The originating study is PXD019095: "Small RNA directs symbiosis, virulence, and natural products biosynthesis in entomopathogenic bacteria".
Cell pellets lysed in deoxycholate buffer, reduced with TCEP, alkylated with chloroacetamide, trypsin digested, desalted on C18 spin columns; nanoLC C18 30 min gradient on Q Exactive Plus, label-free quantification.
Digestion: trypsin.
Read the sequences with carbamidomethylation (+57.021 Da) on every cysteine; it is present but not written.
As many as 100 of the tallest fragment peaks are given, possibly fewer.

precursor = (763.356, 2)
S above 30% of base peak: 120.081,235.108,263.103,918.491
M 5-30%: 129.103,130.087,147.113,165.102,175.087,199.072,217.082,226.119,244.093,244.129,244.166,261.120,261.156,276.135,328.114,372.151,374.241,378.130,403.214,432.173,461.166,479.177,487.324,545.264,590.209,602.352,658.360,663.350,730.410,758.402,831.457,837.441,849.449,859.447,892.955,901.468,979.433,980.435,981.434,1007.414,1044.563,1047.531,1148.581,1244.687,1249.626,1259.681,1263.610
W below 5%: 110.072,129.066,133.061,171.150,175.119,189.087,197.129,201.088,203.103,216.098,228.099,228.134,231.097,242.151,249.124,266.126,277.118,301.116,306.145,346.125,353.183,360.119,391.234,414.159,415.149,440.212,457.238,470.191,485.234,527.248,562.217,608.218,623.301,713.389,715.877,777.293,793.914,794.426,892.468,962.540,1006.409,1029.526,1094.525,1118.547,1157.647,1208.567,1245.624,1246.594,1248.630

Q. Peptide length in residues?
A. The peptide has 13 residues.

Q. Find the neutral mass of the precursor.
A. 1524.697 Da, which is the difference m/z − 1.00728 multiplied by 2.

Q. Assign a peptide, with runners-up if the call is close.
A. DFDTESTQDILNK (99%)

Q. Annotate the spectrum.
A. 120.081 = immonium F, 129.103 = y1-H2O, 130.087 = y1-NH3, 147.113 = y1, 189.087 = int. ST, 199.072 = int. DT-H2O, 203.103 = int. TE-CO, 216.098 = int. QD-CO, 217.082 = int. DT, 228.134 = int. LN, 231.097 = int. TE, 235.108 = a2, 244.093 = int. QD, 244.129 = y2-NH3, 261.156 = y2, 263.103 = b2, 328.114 = int. DTE-H2O, 346.125 = int. DTE, 360.119 = b3-H2O, 374.241 = y3, 378.130 = b3, 432.173 = int. STQD, 461.166 = b4-H2O, 479.177 = b4, 487.324 = y4, 590.209 = b5-H2O, 602.352 = y5, 608.218 = b5, 623.301 = y11-H2O++, 713.389 = y6-NH3, 730.410 = y6, 831.457 = y7, 901.468 = y8-NH3, 918.491 = y8, 1029.526 = y9-H2O, 1047.531 = y9, 1148.581 = y10, 1263.610 = y11
Apparently also in the isolation window: FQGNDISVSGQFPK (2+, m/z 762.38): 244.166 = y2, 276.135 = b2, 391.234 = y3, 663.350 = y6, 849.449 = y8, 962.540 = y9, 1248.630 = y12